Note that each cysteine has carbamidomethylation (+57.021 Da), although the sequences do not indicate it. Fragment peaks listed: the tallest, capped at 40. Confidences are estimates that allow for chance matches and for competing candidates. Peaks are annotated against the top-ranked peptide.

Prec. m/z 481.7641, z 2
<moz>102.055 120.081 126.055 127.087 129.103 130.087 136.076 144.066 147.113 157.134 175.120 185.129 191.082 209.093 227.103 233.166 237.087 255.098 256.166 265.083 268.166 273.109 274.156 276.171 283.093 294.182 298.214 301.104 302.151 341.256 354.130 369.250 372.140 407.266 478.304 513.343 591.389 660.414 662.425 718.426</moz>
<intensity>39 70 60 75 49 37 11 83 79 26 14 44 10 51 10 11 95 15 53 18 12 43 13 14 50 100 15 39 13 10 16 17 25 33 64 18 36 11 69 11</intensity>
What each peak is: 102.06 [imm E] | 120.08 [imm F] | 129.10 [y1-H2O+] | 130.09 [y1-NH3+] | 144.07 [a1+] | 147.11 [y1+] | 157.13 [AI-CO internal] | 185.13 [AI internal] | 256.17 [AIA internal] | 273.11 [a2+] | 276.17 [y2-H2O+] | 283.09 [b2-H2O+] | 294.18 [y2+] | 298.21 [IAL internal] | 301.10 [b2+] | 354.13 [b3-H2O+] | 369.25 [AIAL internal] | 372.14 [b3+] | 407.27 [y3+] | 478.30 [y4+] | 591.39 [y5+] | 662.43 [y6+]
Candidate: [Acetyl]-EEAIALFK
Assignment confidence: 0.85
Competing matches: none
Modifications: acetylation on the N-terminus
Calculated monoisotopic mass: 961.5120 Da
Error: +1.7 ppm
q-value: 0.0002
Measured neutral mass: 961.514 Da

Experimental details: Sample species: Bombyx mori. Experimental condition: material: whole animal; time: pupa, day 3 post-pupation; stage: pupa. Digestion enzyme: trypsin. Note that the data were acquired on Orbitrap Exploris 480 with HCD fragmentation.